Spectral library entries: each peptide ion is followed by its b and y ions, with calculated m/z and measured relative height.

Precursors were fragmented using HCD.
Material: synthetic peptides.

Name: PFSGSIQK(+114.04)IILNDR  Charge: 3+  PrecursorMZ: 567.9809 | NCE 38
175.119 / 29% y1
245.128 / 16% b2
290.146 / 7% y2
332.160 / 8% b3
389.182 / 5% b4
404.189 / 22% y3
476.214 / 15% b5
480.251 / 3% b8^2
493.293 / 2% y7^2
517.273 / 62% y4
589.298 / 8% b6
630.357 / 100% y5
717.357 / 11% b7
743.441 / 59% y6
959.495 / 3% b8
985.579 / 16% y7
1072.579 / 2% b9
1113.637 / 6% y8

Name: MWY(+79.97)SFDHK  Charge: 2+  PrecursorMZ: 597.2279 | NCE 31
147.113 / 20% y1
284.172 / 59% y2
318.127 / 35% b2
399.199 / 9% y3
438.668 / 2% y6^2
531.708 / 44% y7^2
546.267 / 6% y4
561.157 / 21% b3
633.299 / 33% y5
648.189 / 6% b4
876.329 / 100% y6
910.284 / 3% b6
1047.343 / 5% b7
1062.408 / 49% y7

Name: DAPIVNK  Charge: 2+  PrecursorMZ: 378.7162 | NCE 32
147.113 / 22% y1
187.071 / 26% b2
261.156 / 67% y2
284.124 / 3% b3
285.684 / 100% y5^2
360.224 / 74% y3
473.308 / 53% y4
570.361 / 53% y5

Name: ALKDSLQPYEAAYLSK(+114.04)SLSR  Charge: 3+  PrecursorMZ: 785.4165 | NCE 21
175.119 / 15% y1
185.128 / 8% b2
262.151 / 28% y2
396.222 / 15% y6^2
452.764 / 13% y7^2
462.267 / 30% y4
534.296 / 26% y8^2
569.814 / 9% y9^2
573.295 / 14% b10^2
605.333 / 19% y10^2
608.814 / 22% b11^2
628.366 / 19% b6
644.333 / 48% b12^2
704.405 / 32% y5
725.864 / 34% b13^2
756.425 / 57% b7
782.406 / 35% b14^2
791.437 / 97% y6
799.912 / 100% y13^2
825.922 / 22% b15^2
863.942 / 13% y14^2
904.521 / 47% y7
946.991 / 29% b16^2
990.507 / 14% b17^2
1021.513 / 45% y17^2
1047.049 / 29% b18^2
1067.584 / 53% y8
1085.561 / 17% y18^2
1090.565 / 19% b19^2
1138.621 / 25% y9
1209.659 / 24% y10
1287.658 / 23% b12
1338.701 / 11% y11
1450.721 / 11% b13

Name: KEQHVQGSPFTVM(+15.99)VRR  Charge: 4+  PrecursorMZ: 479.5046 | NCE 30
175.119 / 23% y1
262.135 / 17% b4^2
311.669 / 17% b5^2
341.192 / 26% y8^3
375.698 / 17% b6^2
389.224 / 6% y6^2
404.209 / 9% b7^2
431.896 / 6% y11^3
447.725 / 11% b8^2
462.758 / 17% y7^2
464.919 / 11% y12^3
510.605 / 14% y13^3
511.284 / 80% y8^2
523.262 / 71% b4
553.291 / 11% y14^3
554.800 / 17% y9^2
569.786 / 6% b10^2
577.324 / 6% y4
583.311 / 100% y10^2
596.305 / 43% y15^3
620.309 / 6% b11^2
622.331 / 20% b5
647.340 / 83% y11^2
696.874 / 20% y12^2
765.404 / 6% y13^2
894.443 / 6% b8

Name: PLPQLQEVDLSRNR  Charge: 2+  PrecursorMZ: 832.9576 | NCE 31
175.119 / 6% y1
211.144 / 5% b2
289.162 / 3% y2
436.255 / 3% b4
532.295 / 2% y4
549.340 / 3% b5
615.333 / 1% y10^2
645.379 / 27% y5
677.398 / 2% b6
727.889 / 100% y12^2
760.406 / 3% y6
784.431 / 8% y13^2
806.441 / 3% b7
859.474 / 5% y7
905.509 / 2% b8
988.517 / 2% y8
1020.536 / 10% b9
1116.576 / 3% y9
1229.660 / 2% y10
1454.771 / 2% y12
1490.796 / 2% b13

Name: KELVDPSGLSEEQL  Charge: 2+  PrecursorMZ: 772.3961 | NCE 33
132.102 / 20% y1
258.145 / 31% b2
260.160 / 45% y2
371.229 / 22% b3
385.208 / 1% b7^2
389.203 / 8% y3
413.719 / 2% b8^2
470.297 / 51% b4
513.777 / 7% b10^2
578.298 / 3% b11^2
585.324 / 100% b5
605.278 / 3% y5
642.820 / 3% b12^2
682.377 / 6% b6
769.409 / 17% b7
826.430 / 33% b8
939.515 / 47% b9
959.468 / 14% y9
1026.547 / 19% b10
1074.495 / 1% y10
1155.589 / 24% b11
1284.632 / 16% b12

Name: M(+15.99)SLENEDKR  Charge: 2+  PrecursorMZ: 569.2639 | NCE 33
175.119 / 40% y1
235.075 / 61% b2
303.214 / 100% y2
331.167 / 7% y5^2
348.159 / 37% b3
395.688 / 6% y6^2
418.241 / 10% y3
452.230 / 22% y7^2
477.201 / 9% b4
495.746 / 16% y8^2
547.283 / 12% y4
661.326 / 53% y5
720.287 / 4% b6
790.369 / 85% y6
835.314 / 9% b7
903.453 / 53% y7
963.409 / 3% b8
990.485 / 35% y8